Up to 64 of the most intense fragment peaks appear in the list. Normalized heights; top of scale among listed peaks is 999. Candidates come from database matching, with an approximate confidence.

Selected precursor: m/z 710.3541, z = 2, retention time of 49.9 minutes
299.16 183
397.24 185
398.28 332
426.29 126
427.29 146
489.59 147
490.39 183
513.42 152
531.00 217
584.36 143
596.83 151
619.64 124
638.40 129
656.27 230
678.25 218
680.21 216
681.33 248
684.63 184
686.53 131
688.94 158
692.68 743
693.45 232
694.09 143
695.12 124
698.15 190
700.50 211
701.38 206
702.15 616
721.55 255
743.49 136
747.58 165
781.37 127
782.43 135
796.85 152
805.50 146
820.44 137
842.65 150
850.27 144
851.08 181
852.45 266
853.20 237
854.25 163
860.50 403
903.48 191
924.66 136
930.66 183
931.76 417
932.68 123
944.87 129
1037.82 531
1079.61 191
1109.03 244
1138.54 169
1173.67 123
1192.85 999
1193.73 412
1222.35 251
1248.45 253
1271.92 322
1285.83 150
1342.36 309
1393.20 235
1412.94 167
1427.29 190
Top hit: VQNM(+15.99)ALYADVSGK(+8.01)
Est. probability: 0.99
Modified residues: oxidation on M4 and a heavy SILAC label on K13 | Chemical formula: C54[13C]6H98N14[15N]2O21S | Calculated mass: 1418.6955 Da | Precursor mass error: -1.3 ppm | Matched intensity: 24% | Residues whose order the peaks leave open: V1-Q2, N3-M4, S11-K13
Peak identities: y3+ 299.16, y4+ 398.28, y5+ 513.42, y6+ 584.36, y7+ 747.58, y8-H2O+ 842.65, y8+ 860.50, y9+ 931.76, y9+ isotope 932.68, y11+ 1192.85, y11+ isotope 1193.73

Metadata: The sample analysed here came from Mus musculus. Sample conditions: strain: MIN6; material: cell lysate; treatment: RNA pull-down; bait: Pax6os1 (heavy) mixed with Slc16a1 3' UTR control (light). The proteins underwent trypsin digestion. MS instrument: Orbitrap Fusion | fragmentation: CID. Fragment masses are of low resolution, good to about 0.5 m/z.